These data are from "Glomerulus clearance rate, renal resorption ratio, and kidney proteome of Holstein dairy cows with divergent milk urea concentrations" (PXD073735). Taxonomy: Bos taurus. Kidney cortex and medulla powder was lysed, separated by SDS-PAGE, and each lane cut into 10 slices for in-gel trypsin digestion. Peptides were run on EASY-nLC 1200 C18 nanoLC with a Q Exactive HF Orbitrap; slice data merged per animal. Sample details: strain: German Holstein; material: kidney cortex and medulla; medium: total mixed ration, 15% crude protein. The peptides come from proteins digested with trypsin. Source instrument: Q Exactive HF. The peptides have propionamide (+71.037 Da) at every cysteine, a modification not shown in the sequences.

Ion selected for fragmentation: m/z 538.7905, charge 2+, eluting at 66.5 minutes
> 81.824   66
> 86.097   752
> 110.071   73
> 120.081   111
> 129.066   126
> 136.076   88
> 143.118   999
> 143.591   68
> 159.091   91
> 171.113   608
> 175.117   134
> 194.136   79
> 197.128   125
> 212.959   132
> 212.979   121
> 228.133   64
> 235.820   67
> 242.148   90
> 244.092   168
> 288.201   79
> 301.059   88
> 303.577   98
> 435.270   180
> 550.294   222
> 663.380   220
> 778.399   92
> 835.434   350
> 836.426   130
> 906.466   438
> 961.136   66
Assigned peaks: y1+ +R (175.117) | y2+ +L (288.201) | y3+ +F (435.270) | y4+ +D (550.294) | y5+ +L (663.380) | y6+ +D (778.399) | y7+ +G (835.434) | y8+ +A (906.466) | b2+ +GL (171.113) | b3+ +A (242.148) | a2+ (143.118) | AG internal (129.066) | AGD internal (244.092) | imm L/I (86.097) | imm F (120.081)
Leading candidate: GLAGDLDFLR
Estimated confidence: secure
PTMs: none | Chemical formula: C48H77N13O15 | Precursor error: +0.2 ppm | Matched intensity: 77% | Backbone bonds with an ion: 8 of 9 | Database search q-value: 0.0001 | Protein match: Crumbs cell polarity complex component 2 (CRB2, F1N2V0) | Neutral mass: 1075.566 Da | Order taken from the database: G1-L2